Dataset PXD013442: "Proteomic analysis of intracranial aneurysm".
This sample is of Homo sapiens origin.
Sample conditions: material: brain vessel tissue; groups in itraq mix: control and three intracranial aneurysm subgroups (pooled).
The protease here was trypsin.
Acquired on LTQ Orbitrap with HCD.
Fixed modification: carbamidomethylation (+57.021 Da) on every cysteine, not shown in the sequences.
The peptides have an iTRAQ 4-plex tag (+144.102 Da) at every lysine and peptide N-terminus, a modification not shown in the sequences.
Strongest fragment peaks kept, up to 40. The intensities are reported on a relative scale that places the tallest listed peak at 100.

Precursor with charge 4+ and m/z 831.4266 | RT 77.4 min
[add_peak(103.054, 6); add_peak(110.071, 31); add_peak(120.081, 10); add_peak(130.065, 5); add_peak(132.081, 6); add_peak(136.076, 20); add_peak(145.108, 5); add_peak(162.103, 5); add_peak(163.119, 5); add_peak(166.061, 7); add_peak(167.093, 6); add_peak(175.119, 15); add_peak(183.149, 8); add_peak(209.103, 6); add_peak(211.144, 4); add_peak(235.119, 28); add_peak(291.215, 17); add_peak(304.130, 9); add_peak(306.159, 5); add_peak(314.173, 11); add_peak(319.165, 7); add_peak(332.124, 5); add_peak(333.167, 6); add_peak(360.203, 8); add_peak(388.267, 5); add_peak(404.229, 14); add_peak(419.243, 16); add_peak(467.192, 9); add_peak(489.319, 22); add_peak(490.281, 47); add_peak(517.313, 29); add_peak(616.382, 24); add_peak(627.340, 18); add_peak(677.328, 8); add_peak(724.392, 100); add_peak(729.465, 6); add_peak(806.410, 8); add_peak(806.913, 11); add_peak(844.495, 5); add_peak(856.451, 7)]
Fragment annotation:
y1 +R	175.119
y2 +M	306.159
y3 +I	419.243
y4 +A	490.281
y5 +H	627.340
y5(2+)	314.173
y6 +P	724.392
y14(2+)	806.913
y15(2+) +V	856.451
b3 +TTG	404.229
b4 +I	517.313
b5 +V	616.382
b6 +L	729.465
b7 +D	844.495
b15(2+)	806.410
a4	489.319
int(PI-CO)	183.149
int(HA)	209.103
int(PI)	211.144
int(PH)	235.119
int(YE[Dehydrated]G)	332.124
immonium H	110.071
immonium Y	136.076
intact tag	145.108
Candidate peptides:
1) TTGIVLDSGDGVTHNVPIYE[Dehydrated]GYALPHAIMR (confidence 35%)
Precursor neutral mass: 3321.677 Da